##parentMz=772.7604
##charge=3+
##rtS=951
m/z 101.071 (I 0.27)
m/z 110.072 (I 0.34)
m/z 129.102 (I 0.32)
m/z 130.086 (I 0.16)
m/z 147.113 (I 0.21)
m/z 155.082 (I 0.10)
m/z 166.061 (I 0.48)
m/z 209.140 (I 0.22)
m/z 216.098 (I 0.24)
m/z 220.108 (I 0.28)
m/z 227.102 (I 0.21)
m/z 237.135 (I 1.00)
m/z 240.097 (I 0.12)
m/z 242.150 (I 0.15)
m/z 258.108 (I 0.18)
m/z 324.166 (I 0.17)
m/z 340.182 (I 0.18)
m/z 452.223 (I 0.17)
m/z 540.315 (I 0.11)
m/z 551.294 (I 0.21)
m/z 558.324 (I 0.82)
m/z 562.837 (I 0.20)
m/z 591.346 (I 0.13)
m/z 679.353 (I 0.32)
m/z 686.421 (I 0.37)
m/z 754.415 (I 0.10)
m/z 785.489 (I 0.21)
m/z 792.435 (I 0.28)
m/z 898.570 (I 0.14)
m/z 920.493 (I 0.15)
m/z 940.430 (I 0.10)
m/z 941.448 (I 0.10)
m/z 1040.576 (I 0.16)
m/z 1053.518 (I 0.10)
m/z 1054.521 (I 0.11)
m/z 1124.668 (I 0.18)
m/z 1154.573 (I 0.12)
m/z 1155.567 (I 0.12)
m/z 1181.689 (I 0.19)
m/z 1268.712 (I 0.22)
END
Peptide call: VHSQVQLQQSGPELVKPGASVK
Confidence: 0.99
PTMs: none
Bonds covered: 15 of 21
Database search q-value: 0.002
Termini: one end was not made by the enzyme
Order not shown by the fragments: V1-H2, P12-E13, P17-V21
Ions assigned: 101.071 is imm Q | 110.072 is imm H | 129.102 is y1-18 | 130.086 is y1-17 | 147.113 is y1 | 155.082 is int. GP | 209.140 is a2 | 216.098 is int. SQ | 227.102 is int. PE | 237.135 is b2 | 242.150 is int. QL | 324.166 is b3 | 340.182 is b6^2 | 452.223 is b4 | 540.315 is y6-18 | 551.294 is b5 | 558.324 is y6 | 562.837 is y11^2 | 591.346 is y12^2 | 679.353 is b6 | 686.421 is y7 | 754.415 is y15-17^2 | 785.489 is y8 | 792.435 is b7 | 898.570 is y9 | 920.493 is b8 | 1040.576 is y20^2 | 1124.668 is y11 | 1181.689 is y12 | 1268.712 is y13

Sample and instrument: Protease: trypsin. Instrument used: Q Exactive HF. Fragmentation used: HCD.